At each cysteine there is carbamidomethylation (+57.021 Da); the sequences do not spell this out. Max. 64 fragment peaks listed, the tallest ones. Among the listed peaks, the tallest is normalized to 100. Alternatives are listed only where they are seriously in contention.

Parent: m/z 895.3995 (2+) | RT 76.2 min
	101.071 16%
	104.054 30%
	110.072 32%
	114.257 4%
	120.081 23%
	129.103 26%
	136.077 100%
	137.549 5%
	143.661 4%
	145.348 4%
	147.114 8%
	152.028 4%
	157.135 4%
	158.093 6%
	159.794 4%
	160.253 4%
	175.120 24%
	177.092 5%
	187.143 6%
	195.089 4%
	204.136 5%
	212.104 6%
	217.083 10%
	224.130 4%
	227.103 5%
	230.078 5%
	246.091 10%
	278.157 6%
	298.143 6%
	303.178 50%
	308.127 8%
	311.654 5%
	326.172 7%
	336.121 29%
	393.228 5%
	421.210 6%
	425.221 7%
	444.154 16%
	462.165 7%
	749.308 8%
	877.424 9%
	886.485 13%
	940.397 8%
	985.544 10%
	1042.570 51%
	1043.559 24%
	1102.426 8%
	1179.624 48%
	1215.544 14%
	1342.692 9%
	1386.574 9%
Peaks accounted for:
| m/z | ion |
|---|---|
| 104.054 | Imm-M |
| 120.081 | Imm-F |
| 129.103 | y1-18 |
| 147.114 | y1 |
| 246.091 | b2 |
| 278.157 | y2 |
| 425.221 | y3 |
| 444.154 | b4-18 |
| 462.165 | b4 |
| 1215.544 | y10 |
Call: MNDTILTDEATCFMK (prob. 0.90)
Mods: only the fixed ones
Molecular formula: C74H120N18O27S3
Monoisotopic mass: 1788.7732 Da
Precursor mass error: +6.3 ppm
Cleavages seen: 6 of 14
Source protein: Probable queuosine precursor transporter (HMPREF9195_00878, A0AA87NTU5)
Neutral mass: 1788.784 Da

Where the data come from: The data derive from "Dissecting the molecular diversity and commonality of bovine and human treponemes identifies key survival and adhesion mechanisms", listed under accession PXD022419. Sample details: organism: Treponema sp. T19; material: cell pellet. Digestion enzyme: trypsin. The instrument was Q Exactive.